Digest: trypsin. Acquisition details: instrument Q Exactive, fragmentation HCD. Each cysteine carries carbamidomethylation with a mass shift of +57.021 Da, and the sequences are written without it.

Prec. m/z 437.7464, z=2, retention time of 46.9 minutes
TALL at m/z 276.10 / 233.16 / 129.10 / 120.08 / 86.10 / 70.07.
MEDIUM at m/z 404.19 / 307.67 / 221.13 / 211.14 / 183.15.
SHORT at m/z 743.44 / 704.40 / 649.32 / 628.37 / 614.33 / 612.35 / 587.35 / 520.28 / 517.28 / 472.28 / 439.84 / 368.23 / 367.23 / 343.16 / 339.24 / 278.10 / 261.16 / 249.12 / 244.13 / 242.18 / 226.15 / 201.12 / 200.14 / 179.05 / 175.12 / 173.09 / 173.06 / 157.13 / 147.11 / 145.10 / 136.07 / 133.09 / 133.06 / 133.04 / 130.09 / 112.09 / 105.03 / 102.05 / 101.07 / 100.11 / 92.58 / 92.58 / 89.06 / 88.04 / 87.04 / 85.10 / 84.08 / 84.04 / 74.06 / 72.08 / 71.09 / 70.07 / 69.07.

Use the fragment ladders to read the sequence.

The precursor m/z of 437.7464 at charge 2+ translates to a neutral mass of 873.478 Da.

y series, reading in from the C-terminus, initial value water plus a proton (19.018):
y1 179.05: +160.03 = C(+57.02)
y2 276.10: +97.05 = P
y3 404.19: +128.09 = K
y4 517.28: +113.09 = L/I
y5 614.33: +97.05 = P
Last y ion to MH+: 260.16 = a gap that could be F + L/I

Partial sequence: [gap 260.16]PLKPC. I and L are not distinguished.

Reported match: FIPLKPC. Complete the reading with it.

FI accounts for the 260.16 gap (calc. 260.152).
The peptide's calculated mass is 873.478 Da.

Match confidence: 95%
Peak identities:
86.10: Imm-L/I
120.08: Imm-F
276.10: y2
70.07: Imm-P
233.16: a2
307.67: y5(2+)
183.15: int IP-CO
404.19: y3
211.14: int IP
179.05: y1
517.28: y4
339.24: int PLK
614.33: y5
84.08: Imm-K-NH3
242.18: int LK
226.15: int KP
261.16: b2
133.04: Imm-C(cam)